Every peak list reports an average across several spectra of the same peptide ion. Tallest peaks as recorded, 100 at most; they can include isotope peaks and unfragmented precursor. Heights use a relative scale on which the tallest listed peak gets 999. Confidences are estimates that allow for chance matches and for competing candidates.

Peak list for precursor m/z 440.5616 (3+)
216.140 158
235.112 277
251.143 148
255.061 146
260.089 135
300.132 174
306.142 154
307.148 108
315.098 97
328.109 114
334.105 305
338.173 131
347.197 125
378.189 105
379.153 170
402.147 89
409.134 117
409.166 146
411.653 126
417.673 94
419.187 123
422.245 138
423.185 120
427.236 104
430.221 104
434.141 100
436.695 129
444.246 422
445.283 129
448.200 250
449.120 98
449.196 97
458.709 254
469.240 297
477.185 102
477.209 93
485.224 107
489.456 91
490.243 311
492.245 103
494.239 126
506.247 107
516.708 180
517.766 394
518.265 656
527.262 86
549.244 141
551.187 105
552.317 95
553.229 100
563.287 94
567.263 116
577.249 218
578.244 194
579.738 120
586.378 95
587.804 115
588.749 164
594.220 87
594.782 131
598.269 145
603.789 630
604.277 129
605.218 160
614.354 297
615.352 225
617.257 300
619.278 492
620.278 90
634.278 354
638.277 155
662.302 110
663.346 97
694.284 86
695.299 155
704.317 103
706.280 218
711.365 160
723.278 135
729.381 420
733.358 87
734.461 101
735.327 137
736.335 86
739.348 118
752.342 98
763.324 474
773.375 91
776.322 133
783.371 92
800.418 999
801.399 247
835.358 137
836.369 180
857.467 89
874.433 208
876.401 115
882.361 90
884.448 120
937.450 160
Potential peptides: {"LGDPHADGLPATR": "99%"}
PTMs: none
Calculated mass: 1318.6630 Da
Intensity explained: 28%
Bond coverage: 9 of 12
Stretches of unproven order: G2-D3, A11-R13
Matched peaks: 800.418 (y8); 603.789 (y12^2); 763.324 (b8); 444.246 (y4); 729.381 (y7); 517.766 (y10^2); 469.240 (y9^2); 614.354 (y6); 615.352 (y6 iso1); 711.365 (y7-H2O); 735.327 (a8); 594.782 (y12-H2O^2); 347.197 (y3); 876.401 (b9); 736.335 (a8 iso1)

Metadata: Taxonomy: Zea mays. Fragmentation mode: CID.